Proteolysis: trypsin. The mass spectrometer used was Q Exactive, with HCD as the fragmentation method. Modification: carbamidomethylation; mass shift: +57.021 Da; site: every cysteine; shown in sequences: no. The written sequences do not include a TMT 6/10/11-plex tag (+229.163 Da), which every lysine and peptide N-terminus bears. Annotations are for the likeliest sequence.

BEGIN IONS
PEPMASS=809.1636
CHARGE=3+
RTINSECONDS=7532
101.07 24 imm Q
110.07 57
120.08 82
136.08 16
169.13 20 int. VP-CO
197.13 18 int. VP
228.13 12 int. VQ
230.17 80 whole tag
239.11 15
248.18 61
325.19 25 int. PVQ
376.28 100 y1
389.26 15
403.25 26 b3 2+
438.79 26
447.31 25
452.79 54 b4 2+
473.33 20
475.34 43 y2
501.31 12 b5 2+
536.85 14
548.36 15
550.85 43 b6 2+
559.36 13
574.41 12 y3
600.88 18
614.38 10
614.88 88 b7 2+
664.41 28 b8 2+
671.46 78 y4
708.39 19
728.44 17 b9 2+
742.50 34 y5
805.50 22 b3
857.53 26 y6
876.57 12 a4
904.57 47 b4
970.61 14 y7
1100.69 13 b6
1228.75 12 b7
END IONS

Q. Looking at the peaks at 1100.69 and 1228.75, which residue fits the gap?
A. A difference of 128.06 is observed; it matches glutamine (Q), residue mass 128.06.

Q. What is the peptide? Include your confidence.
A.
#1 KSMVPVQVQLDAPVVK | 99%

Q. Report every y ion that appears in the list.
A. y1, y2, y3, y4, y5, y6 and y7.

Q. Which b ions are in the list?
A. b3, b4, b5, b6, b7, b8 and b9.

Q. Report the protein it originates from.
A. Regulator of chromosome condensation (Rcc1, Q8VE37), residues 161 to 176.